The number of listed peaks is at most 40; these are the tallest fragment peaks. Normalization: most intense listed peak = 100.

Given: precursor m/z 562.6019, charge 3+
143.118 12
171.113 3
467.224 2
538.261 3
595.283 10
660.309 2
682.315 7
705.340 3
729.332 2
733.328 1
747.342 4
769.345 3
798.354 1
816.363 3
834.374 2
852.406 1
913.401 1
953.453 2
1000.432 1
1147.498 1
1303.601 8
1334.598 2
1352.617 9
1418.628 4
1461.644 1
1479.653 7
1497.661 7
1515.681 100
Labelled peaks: {"143.118": "a2", "171.113": "b2", "467.224": "y3", "538.261": "y4", "595.283": "y5", "660.309": "int(PDRFSG)", "682.315": "y6", "769.345": "y7", "913.401": "y9", "1000.432": "y10", "1147.498": "y11", "1303.601": "y12", "1418.628": "y13", "1497.661": "y14-H2O", "1515.681": "y14"}
Top hit: GIPDRFSGSSSGAERY
Certainty: 99%
PTMs: none
Calculated mass: 1684.7805 Da
Precursor mass error: +2.0 ppm
Explained intensity: 81%
Backbone bonds with an ion: 11 of 15
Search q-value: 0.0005
Source protein: Immunoglobulin lambda variable 4-69 (IGLV4-69, A0A075B6H9)
Protein positions: 81-96
Taxon: Homo sapiens

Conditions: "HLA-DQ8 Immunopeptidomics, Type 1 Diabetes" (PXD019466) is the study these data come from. Biological source: Homo sapiens. Peptides presented by HLA-DQ8 were immunopurified from one EBV-transformed B lymphoblastoid cell line to identify linear, spliced and modified peptides. The design is a single sample split into HPLC fractions, with no comparison between conditions. Recorded for this sample: material: B lymphoblastoid cells (EBV-transformed), HLA-DQ8 immunopurified peptides; extract: anti-HLA-DQ immunoaffinity, acid elution. No protease step here; the peptides were measured undigested. Measured on Orbitrap Fusion.